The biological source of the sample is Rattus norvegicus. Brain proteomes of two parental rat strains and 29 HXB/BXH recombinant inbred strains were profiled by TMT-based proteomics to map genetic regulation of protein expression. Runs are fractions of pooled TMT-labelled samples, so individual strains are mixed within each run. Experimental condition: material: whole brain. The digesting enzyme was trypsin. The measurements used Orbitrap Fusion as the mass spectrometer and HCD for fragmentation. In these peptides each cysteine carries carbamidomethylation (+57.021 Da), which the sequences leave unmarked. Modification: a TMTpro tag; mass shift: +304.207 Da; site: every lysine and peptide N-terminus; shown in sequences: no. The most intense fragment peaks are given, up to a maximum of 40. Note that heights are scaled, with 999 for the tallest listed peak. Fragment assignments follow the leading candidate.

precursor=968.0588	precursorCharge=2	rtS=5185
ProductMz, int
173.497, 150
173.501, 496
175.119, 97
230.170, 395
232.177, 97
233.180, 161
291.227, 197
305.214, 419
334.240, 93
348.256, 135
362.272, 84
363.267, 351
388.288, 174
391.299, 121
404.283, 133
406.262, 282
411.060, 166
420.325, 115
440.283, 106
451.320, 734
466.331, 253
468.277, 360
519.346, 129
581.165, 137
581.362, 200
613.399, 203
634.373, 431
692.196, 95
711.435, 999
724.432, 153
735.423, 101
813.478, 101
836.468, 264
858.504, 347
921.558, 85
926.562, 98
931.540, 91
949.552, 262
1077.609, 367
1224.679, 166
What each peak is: 711.44 (y3) | 451.32 (y1) | 634.37 (b3) | 305.21 (tag ion) | 1077.61 (b7) | 858.50 (y4) | 406.26 (b1) | 836.47 (b5) | 949.55 (b6) | 1224.68 (b8) | 519.35 (b2) | 735.42 (b4) | 931.54 (b6-H2O) | 921.56 (a6)
Ranked matches:
#1 TLDTTLQFPYK: confident, 99%
Formula: C78[13C]14H145N15[15N]4O25
Calculated mass: 1934.1010 Da
Precursor mass error: +1.1 ppm
Bond coverage: 9 of 10
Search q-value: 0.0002